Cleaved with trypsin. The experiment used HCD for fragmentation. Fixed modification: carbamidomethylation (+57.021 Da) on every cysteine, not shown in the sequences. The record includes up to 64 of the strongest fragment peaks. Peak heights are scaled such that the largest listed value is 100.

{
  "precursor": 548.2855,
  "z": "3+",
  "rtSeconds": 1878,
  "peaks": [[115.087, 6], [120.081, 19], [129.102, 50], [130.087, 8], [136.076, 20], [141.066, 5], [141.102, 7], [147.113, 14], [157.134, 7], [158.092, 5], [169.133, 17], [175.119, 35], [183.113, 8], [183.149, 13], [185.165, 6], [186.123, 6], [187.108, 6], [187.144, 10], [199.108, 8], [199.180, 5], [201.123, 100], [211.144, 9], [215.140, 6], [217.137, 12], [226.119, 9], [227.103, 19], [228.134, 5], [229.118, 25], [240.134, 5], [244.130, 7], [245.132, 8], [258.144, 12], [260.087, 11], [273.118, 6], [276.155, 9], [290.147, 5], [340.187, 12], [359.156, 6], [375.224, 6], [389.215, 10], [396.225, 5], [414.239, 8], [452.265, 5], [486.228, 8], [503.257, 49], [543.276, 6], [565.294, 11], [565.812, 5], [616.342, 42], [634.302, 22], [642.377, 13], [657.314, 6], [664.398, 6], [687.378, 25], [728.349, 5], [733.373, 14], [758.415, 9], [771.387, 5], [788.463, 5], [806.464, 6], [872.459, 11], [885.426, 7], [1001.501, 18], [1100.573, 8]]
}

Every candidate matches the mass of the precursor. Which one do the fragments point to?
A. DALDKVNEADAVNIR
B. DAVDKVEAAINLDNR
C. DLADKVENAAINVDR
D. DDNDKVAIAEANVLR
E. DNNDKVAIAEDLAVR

Answer: C
b and y ions matched in the spectrum: 7 for A, 1 for B, 14 for C, 1 for D and 1 for E.

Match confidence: 99%
Fragment assignments: 158.092 y1-NH3, 175.119 y1, 201.123 a2, 228.134 int. IN, 229.118 b2, 244.130 int. DK, 273.118 y2-NH3, 290.147 y2, 389.215 y3, 486.228 y4-NH3, 503.257 y4, 543.276 b5, 616.342 y5, 687.378 y6, 758.415 y7, 771.387 b7, 872.459 y8, 885.426 b8, 1001.501 y9, 1100.573 y10
Apparently also in the isolation window: GHRVDKIPELPLVVSGDVEK/4 at m/z 547.56, with 147.113 y1, 276.155 y2, 375.224 y3, 634.302 y6, 733.373 y7, 806.464 b7